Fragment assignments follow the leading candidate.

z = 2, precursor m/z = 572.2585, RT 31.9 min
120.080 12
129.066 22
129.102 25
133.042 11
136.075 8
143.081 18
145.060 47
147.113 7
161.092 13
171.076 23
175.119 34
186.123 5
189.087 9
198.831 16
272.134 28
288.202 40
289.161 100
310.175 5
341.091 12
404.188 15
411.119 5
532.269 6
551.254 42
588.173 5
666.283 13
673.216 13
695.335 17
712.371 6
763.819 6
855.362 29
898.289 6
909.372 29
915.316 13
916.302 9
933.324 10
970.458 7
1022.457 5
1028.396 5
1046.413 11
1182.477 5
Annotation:
  175.12 y1
  695.34 y6-NH3
  712.37 y6
  970.46 y8
Matches:
* (+42.01)-MEETEHVAR (prob. 0.90)
Chemical formula: C46H74N14O18S
Precursor mass error: -0.2 ppm
Backbone bonds with an ion: 3 of 8
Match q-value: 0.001
Precursor neutral mass: 1142.502 Da
Residues the ladder does not order: T4-A8

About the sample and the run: Sampled organism(s): Schistosoma mansoni. Recorded for this sample: material: esophageal fragment of adult worm; time: adult, 45 days after mouse infection. Peptides were produced with trypsin as the protease. Instrument of acquisition: Q Exactive HF.